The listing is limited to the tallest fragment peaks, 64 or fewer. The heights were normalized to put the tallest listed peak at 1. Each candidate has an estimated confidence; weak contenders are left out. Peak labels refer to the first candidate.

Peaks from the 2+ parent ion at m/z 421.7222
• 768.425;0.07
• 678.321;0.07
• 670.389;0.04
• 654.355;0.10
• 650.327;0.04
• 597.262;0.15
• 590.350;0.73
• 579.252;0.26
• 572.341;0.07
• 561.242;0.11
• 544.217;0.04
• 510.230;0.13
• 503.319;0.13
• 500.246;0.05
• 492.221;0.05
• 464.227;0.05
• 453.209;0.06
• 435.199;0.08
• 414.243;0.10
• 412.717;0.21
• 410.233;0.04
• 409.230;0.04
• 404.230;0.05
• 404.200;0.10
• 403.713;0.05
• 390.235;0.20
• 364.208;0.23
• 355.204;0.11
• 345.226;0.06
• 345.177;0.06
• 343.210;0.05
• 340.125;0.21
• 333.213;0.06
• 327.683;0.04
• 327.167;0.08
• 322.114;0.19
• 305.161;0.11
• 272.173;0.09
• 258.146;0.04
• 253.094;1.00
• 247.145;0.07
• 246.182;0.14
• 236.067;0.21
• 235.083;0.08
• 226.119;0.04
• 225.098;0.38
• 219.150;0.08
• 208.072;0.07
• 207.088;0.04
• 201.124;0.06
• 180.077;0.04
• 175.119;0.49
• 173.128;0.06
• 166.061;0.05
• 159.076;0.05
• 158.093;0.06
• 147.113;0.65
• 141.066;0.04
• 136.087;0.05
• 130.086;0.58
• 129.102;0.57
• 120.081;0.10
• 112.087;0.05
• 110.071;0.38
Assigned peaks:
- y1 +K, 147.113
- y3 +KD, 390.235
- y4 +I, 503.319
- b2 +HS, 225.098
- b3 +D, 340.125
- b4 +I, 453.209
- y1-H2O, 129.102
- y1-NH3, 130.086
- b2-H2O, 207.088
- b3-H2O, 322.114
- b4-H2O, 435.199
- b6-H2O, 678.321
- parent-H2O^2+, 412.717
- H immonium, 110.071
Top hit: HSDIKDK, probability 0.95
PTMs: none | Mass error: +0.6 ppm | Backbone bonds with an ion: 4 of 6 | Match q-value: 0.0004 | Order not shown by the fragments: H1-S2, K5-D6

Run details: The proteins underwent trypsin digestion. Run on Orbitrap Exploris 480, fragmented with HCD.